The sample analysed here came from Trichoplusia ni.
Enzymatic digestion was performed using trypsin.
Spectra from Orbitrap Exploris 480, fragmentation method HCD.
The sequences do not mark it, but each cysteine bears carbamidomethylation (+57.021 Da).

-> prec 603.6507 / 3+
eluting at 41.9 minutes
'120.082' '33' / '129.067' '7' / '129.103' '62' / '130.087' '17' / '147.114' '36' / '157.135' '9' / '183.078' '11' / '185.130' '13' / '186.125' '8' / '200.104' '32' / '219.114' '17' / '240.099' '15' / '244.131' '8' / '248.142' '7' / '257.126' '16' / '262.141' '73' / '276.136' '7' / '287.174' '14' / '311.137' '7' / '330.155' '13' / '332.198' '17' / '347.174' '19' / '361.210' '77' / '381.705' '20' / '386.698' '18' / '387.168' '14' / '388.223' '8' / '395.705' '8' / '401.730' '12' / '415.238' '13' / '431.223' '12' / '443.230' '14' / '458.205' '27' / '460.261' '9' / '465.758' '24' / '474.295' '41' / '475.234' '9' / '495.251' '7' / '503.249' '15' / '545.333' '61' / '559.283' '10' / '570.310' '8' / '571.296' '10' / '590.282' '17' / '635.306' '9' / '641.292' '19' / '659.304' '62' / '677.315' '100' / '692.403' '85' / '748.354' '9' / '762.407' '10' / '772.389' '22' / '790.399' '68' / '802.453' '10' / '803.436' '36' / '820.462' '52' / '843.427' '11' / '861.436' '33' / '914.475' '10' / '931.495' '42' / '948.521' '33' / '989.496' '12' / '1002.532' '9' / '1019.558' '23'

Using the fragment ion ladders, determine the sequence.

The precursor at m/z 603.6507, charge 3+, has a neutral mass of 1807.930 Da.

Take water plus a proton (19.018) as the start and read the y series from the C-terminus:
y1 147.114: +128.096 = K
y2 262.141: +115.027 = D
y3 361.210: +99.069 = V
y4 474.295: +113.085 = L/I
y5 545.333: +71.038 = A
y6 692.403: +147.070 = F
y7 820.462: +128.059 = Q
y8 948.521: +128.059 = Q
y9 1019.558: +71.037 = A
Beyond the last y ion, up to the whole peptide (MH+): 789.38 = a gap that this step does not resolve

b ions read from the N-terminal end; the starting point is a proton (1.007):
b(n) 287.174: +286.167 = a gap that this step does not resolve
b(n) 388.223: +101.049 = T
b(n) 503.249: +115.026 = D
b(n) 590.282: +87.033 = S
b(n) 677.315: +87.033 = S
b(n) 790.399: +113.084 = L/I
b(n) 861.436: +71.037 = A
b(n) 989.496: +128.060 = Q

That gives (286.167 Da)TDSSLAQQFALVDK; these steps do not settle the rest. L stands for leucine or isoleucine, which have the same mass.

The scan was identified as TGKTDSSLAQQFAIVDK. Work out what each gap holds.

TGK weighs 286.164, for the gap of 286.167.
The whole peptide comes to 1807.932 Da, against 1807.930 measured.

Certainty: 99%
Fragment assignments: 147.114 (y1) | 262.141 (y2) | 361.210 (y3) | 474.295 (y4) | 545.333 (y5) | 692.403 (y6) | 820.462 (y7) | 948.521 (y8) | 1019.558 (y9) | 287.174 (b3) | 388.223 (b4) | 503.249 (b5) | 590.282 (b6) | 677.315 (b7) | 790.399 (b8) | 395.705 (b8^2+) | 861.436 (b9) | 431.223 (b9^2+) | 989.496 (b10) | 495.251 (b10^2+) | 559.283 (b11^2+) | 129.103 (y1-18) | 130.087 (y1-17) | 244.131 (y2-18) | 802.453 (y7-18) | 803.436 (y7-17) | 401.730 (y7-18^2+) | 931.495 (y8-17) | 465.758 (y8-18^2+) | 1002.532 (y9-17) | 659.304 (b7-18) | 330.155 (b7-18^2+) | 772.389 (b8-18) | 386.698 (b8-18^2+) | 843.427 (b9-18) | 762.407 (a8) | 157.135 (internal LA-28) | 185.130 (internal LA) | 186.125 (internal GK) | 200.104 (internal AQ) | 219.114 (internal FA) | 248.142 (internal QF-28) | 257.126 (internal QQ) | 276.136 (internal QF) | 332.198 (internal FAI) | 347.174 (internal QFA) | 460.261 (internal QFAI) | 475.234 (internal AQQF) | 120.082 (immonium F)